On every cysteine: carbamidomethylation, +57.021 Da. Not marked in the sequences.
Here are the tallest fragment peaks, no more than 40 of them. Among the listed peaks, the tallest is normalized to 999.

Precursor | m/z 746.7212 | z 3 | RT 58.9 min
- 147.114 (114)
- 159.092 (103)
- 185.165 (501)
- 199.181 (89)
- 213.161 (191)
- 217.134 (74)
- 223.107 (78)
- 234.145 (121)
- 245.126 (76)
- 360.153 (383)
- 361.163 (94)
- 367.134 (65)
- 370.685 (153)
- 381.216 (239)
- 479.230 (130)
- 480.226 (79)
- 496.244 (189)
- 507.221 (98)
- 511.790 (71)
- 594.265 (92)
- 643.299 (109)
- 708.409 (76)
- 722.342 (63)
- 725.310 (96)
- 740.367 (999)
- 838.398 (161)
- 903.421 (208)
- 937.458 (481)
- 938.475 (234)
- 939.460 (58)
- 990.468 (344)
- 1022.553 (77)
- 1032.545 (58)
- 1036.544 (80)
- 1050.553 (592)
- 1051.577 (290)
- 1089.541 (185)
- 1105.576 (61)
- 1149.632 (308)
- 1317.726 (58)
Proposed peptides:
#1 VLSASLHGGDLVVSYPFDFSK | 99%
Elemental formula: C104H156N24O31
Calculated monoisotopic mass: 2237.1368 Da
Share of listed intensity explained: 59%
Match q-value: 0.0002
Species: Homo sapiens
Measured neutral mass: 2237.142 Da
Cleavage: one end was not made by the enzyme
Stretches of unproven order: V1-L2, S3-H7, G8-L11, P16-F17
Annotation: 740.37 y6, 1050.55 b11, 185.17 a2, 990.47 y8, 1149.63 b12, 381.22 y3, 903.42 y7, 213.16 b2, 496.24 y4, 1089.54 y9, 370.69 y6²⁺, 234.15 y2, 147.11 y1, 708.41 b7, 722.34 y6-H2O, 1317.73 b14-H2O, 1032.55 b11-H2O

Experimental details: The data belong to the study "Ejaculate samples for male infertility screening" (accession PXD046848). This one is from Homo sapiens. Experimental condition: material: whole ejaculate; clinical group: healthy normozoospermic fertile. The proteins underwent trypsin digestion. These spectra were measured on Q Exactive HF.